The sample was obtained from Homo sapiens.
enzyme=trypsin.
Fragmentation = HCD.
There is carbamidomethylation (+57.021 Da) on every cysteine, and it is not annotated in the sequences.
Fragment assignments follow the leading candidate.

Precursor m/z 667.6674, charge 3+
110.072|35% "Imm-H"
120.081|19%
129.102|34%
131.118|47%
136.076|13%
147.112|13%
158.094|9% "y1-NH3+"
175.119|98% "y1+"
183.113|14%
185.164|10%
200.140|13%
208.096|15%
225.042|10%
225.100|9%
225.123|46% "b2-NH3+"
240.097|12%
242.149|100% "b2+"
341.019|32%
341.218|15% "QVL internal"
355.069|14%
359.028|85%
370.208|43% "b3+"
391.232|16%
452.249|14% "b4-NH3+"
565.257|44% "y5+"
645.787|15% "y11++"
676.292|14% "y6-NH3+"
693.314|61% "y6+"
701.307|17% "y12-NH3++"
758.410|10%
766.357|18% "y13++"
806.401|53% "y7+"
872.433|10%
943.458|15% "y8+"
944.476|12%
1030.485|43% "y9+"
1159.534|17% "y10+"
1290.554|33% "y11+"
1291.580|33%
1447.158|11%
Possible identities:
- LQQVLQMESHIQSTSDR at M+1: fairly confident, 90%
PTMs: none; Chemical formula: C82H138N26O30S; Share of listed intensity explained: 62%; Protein match: Importin subunit beta-1 (KPNB1, Q14974); Location: 558-574; Measured neutral mass: 1999.980 Da (M+1 peak)